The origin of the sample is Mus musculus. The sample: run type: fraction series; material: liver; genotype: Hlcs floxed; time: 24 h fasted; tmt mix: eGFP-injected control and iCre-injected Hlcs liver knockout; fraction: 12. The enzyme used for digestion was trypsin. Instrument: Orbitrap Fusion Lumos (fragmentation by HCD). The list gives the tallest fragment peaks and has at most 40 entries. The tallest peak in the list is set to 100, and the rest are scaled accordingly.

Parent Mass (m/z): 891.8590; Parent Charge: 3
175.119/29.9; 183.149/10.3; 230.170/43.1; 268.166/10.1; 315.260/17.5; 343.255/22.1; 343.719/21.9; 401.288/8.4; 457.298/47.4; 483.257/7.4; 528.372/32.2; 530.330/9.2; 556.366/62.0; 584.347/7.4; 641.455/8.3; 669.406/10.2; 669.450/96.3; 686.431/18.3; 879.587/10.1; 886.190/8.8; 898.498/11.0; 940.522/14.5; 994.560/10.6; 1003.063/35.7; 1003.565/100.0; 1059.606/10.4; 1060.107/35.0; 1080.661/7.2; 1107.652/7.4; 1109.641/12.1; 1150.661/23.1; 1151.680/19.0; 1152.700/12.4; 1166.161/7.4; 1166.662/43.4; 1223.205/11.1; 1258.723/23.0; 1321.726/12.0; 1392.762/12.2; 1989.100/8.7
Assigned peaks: y1 +R at 175.119, y3 +LL at 401.288, y4 +E at 530.330, y5 +R at 686.431, y5²⁺ at 343.719, y10²⁺ at 584.347, y20²⁺ at 1003.063, y21²⁺ +L at 1059.606, y23²⁺ +NV at 1166.161, b1 +[+229.1629]-I at 343.255, b2 +N at 457.298, b3 +V at 556.366, b4 +L at 669.450, b6 +PL at 879.587, b9 +GSG at 1080.661, y5-NH3 at 669.406, y8-NH3 at 940.522, y10-NH3 at 1150.661, y12-NH3 at 1321.726, y13-NH3 at 1392.762, y20-NH3²⁺ at 994.560, a1 at 315.260, a3 at 528.372, a4 at 641.455, prec-NH3³⁺ at 886.190, internal PLG at 268.166, internal PLGSGA at 483.257, whole tag at 230.170
Proposed peptides:
1) [+229.1629]-INVLPLGSGAIAGNPLGVDRELLR 99%
Modified residues: a TMT 6/10/11-plex tag on the N-terminus; Backbone bonds with an ion: 11 of 23; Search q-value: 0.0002; Protein match: Argininosuccinate lyase (Asl, Q91YI0); Residues: 194-217; Species: Mus musculus